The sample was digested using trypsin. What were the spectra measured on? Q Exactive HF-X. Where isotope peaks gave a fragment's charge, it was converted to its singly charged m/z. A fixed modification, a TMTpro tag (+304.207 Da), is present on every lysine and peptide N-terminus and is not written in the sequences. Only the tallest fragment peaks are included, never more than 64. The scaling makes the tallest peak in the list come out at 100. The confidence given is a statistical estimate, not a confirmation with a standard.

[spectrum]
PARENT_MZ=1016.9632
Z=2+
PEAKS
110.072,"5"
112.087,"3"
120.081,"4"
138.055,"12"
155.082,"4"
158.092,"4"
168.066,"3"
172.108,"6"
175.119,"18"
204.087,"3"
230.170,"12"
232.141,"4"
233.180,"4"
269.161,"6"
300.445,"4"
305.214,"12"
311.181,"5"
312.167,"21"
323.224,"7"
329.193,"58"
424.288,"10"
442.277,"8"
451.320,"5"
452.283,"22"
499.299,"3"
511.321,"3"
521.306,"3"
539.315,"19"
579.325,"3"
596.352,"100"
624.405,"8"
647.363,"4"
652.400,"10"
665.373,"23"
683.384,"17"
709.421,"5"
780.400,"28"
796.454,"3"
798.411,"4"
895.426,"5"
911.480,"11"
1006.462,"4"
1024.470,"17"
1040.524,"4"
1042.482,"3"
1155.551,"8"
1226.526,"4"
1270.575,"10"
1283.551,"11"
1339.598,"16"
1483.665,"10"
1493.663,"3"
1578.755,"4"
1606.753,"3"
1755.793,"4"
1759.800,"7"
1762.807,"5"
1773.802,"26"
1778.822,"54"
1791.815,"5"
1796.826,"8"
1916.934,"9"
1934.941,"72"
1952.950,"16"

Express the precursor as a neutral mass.
Applying (m/z − 1.00728) × 2 yields 2031.912 Da.

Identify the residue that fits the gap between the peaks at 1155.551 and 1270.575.
Gap: 115.024 | Match: aspartate (D) | Residue mass: 115.027

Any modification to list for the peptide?
Yes; phosphorylation on S10.

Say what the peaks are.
{"y1 +R": 175.119, "y2 +G": 232.141, "y3 +P": 329.193, "y4 +L": 442.277, "y5 +G": 499.299, "y6 +P": 596.352, "b1 +F": 452.283, "b2 +S": 539.315, "b3 +I": 652.400, "b4 +G": 709.421, "b5 +S": 796.454, "b6 +D": 911.480, "b7 +E": 1040.524, "b8 +D": 1155.551, "b9 +D": 1270.575, "y1-NH3": 158.092, "y3-H2O": 311.181, "y3-NH3": 312.167, "y6-NH3": 579.325, "y7-H3PO4": 665.373, "y8-H3PO4": 780.400, "y9-H3PO4": 895.426, "y10-H3PO4": 1024.470, "y12-H3PO4": 1226.526, "y13-H3PO4": 1283.551, "y15-H3PO4": 1483.665, "b2-H2O": 521.306, "b10-H3PO4": 1339.598, "b12-H3PO4": 1493.663, "b13-H3PO4": 1606.753, "a1": 424.288, "a2": 511.321, "a3": 624.405, "int(PG)": 155.082, "imm(R-NH3)": 112.087, "imm(F)": 120.081, "intact tag": 305.214}

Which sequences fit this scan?
FSIGSDEDDS[+79.9663]PGLPGR
Confidence in the match: almost certain, 99%

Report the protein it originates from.
Anion exchange protein 3 (SLC4A3, P48751), residues 166 to 181.

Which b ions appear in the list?
b1, b2, b3, b4, b5, b6, b7, b8 and b9.